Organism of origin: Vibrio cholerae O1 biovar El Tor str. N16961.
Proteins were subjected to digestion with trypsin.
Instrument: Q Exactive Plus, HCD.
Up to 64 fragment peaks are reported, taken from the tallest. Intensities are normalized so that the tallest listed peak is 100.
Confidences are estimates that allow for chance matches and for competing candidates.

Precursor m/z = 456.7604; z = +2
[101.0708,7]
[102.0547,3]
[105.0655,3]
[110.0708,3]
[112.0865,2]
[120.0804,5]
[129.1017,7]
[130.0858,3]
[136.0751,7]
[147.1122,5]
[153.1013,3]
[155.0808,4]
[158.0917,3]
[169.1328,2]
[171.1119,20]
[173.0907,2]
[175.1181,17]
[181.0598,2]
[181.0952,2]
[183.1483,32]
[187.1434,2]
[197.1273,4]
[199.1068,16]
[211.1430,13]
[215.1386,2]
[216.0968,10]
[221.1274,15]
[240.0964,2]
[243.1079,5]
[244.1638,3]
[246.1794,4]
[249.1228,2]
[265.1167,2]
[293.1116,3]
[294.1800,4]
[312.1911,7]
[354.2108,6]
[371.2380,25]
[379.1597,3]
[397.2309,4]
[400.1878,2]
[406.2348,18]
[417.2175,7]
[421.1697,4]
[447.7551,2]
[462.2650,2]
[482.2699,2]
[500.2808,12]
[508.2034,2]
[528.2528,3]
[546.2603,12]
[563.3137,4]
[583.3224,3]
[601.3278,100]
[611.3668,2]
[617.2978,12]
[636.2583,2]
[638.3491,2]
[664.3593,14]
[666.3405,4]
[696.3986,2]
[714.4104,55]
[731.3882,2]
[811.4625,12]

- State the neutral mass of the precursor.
  911.506 Da, found by subtracting 1.00728 from the m/z and multiplying the difference by 2.

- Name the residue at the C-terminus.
  Arginine (R)

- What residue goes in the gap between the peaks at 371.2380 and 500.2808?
  The match is glutamate (E): gap 129.0428, residue mass 129.0426.

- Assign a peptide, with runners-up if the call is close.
  TPITEPVR (very high)

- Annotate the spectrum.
  imm(E): 102.0547
imm(R-NH3): 112.0865
y1-NH3+: 158.0917
int(PV-CO): 169.1328
a2+: 171.1119
y1+: 175.1181
b2-H2O+: 181.0952
int(PI-CO): 183.1483
int(IT-CO): 187.1434
int(PV): 197.1273
b2+: 199.1068
int(PI): 211.1430
int(IT): 215.1386
b3-H2O+: 294.1800
b3+: 312.1911
y3-NH3+: 354.2108
y3+: 371.2380
y7-H2O++: 397.2309
y7++: 406.2348
parent-H2O++: 447.7551
y4-H2O+: 482.2699
y4+: 500.2808
y5-H2O+: 583.3224
y5+: 601.3278
y6-H2O+: 696.3986
y6+: 714.4104
y7+: 811.4625

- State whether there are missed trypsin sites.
  None.